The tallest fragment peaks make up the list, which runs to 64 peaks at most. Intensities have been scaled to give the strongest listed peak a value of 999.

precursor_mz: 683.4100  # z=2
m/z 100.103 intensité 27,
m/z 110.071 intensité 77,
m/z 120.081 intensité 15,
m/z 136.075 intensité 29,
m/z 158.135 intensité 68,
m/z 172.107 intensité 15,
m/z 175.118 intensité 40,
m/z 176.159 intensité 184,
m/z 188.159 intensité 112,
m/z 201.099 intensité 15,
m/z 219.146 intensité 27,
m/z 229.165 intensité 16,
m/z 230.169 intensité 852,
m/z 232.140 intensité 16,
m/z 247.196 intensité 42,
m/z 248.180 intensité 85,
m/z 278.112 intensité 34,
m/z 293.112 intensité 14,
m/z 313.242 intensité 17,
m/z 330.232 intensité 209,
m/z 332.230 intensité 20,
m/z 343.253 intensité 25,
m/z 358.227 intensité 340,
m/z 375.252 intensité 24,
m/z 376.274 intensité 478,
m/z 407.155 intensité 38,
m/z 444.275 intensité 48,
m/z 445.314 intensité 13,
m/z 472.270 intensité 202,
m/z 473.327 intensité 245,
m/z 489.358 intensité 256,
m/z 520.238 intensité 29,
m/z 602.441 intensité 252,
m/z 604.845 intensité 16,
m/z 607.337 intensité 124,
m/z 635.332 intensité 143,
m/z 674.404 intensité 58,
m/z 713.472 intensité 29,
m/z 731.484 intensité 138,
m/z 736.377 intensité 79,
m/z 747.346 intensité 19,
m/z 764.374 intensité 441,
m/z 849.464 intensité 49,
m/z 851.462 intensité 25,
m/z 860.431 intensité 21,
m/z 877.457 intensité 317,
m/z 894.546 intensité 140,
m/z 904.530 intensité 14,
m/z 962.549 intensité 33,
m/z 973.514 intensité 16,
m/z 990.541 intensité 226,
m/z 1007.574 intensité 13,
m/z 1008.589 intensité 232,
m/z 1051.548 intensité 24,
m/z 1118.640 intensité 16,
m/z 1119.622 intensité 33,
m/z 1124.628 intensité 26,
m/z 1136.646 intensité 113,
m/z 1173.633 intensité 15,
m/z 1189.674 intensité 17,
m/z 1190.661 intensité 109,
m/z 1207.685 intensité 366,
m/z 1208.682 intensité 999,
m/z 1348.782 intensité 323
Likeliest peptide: (tmt)-QNYELLK(tmt) - uncertain, 50% or (tmt)-QNYEIIK(tmt) - uncertain, 50%
Assigned peaks, assuming the first:
136.075: imm. Y
230.169: cleaved tag
278.112: internal NY
293.112: internal YE
330.232: a(1)
358.227: b(1)
376.274: y(1)
407.155: internal NYE
444.275: a(2)
472.270: b(2)
489.358: y(2)
520.238: internal NYEL
602.441: y(3)
607.337: a(3)
635.332: b(3)
674.404: prec-H2O^2
713.472: y(4)-H2O
731.484: y(4)
736.377: a(4)
747.346: b(4)-NH3
764.374: b(4)
849.464: a(5)
860.431: b(5)-NH3
877.457: b(5)
894.546: y(5)
962.549: a(6)
973.514: b(6)-NH3
990.541: b(6)
1008.589: y(6)

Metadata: Taxonomy: Nematostella vectensis. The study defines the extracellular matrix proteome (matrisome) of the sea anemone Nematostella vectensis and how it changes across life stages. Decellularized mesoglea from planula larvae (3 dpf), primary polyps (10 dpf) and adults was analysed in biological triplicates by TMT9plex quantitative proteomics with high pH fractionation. The sample: material: decellularized mesoglea (extracellular matrix). The enzyme used for digestion was trypsin. Which instrument? Q Exactive.